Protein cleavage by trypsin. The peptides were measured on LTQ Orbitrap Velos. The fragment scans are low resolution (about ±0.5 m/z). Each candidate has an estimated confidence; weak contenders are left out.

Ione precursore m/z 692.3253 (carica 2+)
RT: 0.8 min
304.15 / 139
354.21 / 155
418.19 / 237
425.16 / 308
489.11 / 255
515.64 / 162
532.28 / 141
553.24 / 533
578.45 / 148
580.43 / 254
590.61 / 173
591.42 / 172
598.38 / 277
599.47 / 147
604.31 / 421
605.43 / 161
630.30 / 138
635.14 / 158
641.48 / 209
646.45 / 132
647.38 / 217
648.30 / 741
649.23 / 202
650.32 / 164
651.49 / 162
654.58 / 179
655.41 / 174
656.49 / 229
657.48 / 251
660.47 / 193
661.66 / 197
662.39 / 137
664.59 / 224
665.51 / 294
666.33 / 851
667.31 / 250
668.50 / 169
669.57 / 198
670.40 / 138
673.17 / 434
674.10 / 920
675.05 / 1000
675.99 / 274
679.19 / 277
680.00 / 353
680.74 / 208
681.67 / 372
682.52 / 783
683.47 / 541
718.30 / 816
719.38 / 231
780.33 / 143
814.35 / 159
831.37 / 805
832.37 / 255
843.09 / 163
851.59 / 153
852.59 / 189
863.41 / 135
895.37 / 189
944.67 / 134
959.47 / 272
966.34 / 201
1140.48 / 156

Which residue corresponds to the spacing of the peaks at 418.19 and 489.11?
Spacing 70.92 -> alanine (A), residue mass 71.04.

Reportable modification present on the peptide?
Yes. Modification(s): cyclisation to pyroglutamate on the N-terminus.

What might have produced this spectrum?
(pyro)-QLEAQLNDANER
Chance of being right: 99%

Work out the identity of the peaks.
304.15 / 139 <y2>
354.21 / 155 <b3>
418.19 / 237 <y3>
425.16 / 308 <b4>
489.11 / 255 <y4>
515.64 / 162 <unknown>
532.28 / 141 <unknown>
553.24 / 533 <b5>
578.45 / 148 <unknown>
580.43 / 254 <y10++>
590.61 / 173 <unknown>
591.42 / 172 <unknown>
598.38 / 277 <unknown>
599.47 / 147 <unknown>
604.31 / 421 <y5>
605.43 / 161 <y5 M+1>
630.30 / 138 <unknown>
635.14 / 158 <unknown>
641.48 / 209 <unknown>
646.45 / 132 <unknown>
647.38 / 217 <unknown>
648.30 / 741 <b6-H2O>
649.23 / 202 <b6-H2O M+1>
650.32 / 164 <unknown>
651.49 / 162 <unknown>
654.58 / 179 <unknown>
655.41 / 174 <unknown>
656.49 / 229 <unknown>
657.48 / 251 <unknown>
660.47 / 193 <unknown>
661.66 / 197 <unknown>
662.39 / 137 <unknown>
664.59 / 224 <unknown>
665.51 / 294 <unknown>
666.33 / 851 <b6>
667.31 / 250 <b6 M+1>
668.50 / 169 <unknown>
669.57 / 198 <unknown>
670.40 / 138 <unknown>
673.17 / 434 <unknown>
674.10 / 920 <unknown>
675.05 / 1000 <unknown>
675.99 / 274 <unknown>
679.19 / 277 <unknown>
680.00 / 353 <unknown>
680.74 / 208 <unknown>
681.67 / 372 <unknown>
682.52 / 783 <unknown>
683.47 / 541 <unknown>
718.30 / 816 <y6>
719.38 / 231 <y6 M+1>
780.33 / 143 <b7>
814.35 / 159 <y7-NH3>
831.37 / 805 <y7>
832.37 / 255 <y7 M+1>
843.09 / 163 <unknown>
851.59 / 153 <unknown>
852.59 / 189 <unknown>
863.41 / 135 <unknown>
895.37 / 189 <b8>
944.67 / 134 <unknown>
959.47 / 272 <y8>
966.34 / 201 <b9>
1140.48 / 156 <unknown>

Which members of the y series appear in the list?
y2, y3, y4, y5, y6, y7, y8 and y10.